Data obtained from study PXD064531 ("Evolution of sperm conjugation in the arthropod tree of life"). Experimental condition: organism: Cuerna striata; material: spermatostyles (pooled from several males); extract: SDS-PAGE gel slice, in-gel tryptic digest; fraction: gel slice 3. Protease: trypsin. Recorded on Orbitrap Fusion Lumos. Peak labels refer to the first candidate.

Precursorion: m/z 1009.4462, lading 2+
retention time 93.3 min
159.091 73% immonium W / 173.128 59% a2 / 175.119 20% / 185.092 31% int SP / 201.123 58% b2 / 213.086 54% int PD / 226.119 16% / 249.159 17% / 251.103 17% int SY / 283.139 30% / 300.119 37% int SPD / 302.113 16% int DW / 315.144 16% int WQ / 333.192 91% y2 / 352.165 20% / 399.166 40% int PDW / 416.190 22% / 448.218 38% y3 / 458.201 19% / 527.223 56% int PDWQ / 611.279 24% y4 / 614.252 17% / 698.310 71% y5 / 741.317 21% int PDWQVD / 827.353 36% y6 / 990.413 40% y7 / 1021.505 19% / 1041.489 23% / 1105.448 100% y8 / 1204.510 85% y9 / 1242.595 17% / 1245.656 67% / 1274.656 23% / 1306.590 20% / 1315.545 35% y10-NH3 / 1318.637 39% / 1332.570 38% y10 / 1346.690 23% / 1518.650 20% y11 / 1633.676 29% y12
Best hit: SLSPDWQVDYESYDWK (0.99)
Mods: none
Molecular formula: C93H124N20O31
Calculated monoisotopic mass: 2016.8741 Da
Matched intensity: 73%
Cleavages seen: 12 of 15
Measured neutral mass: 2016.878 Da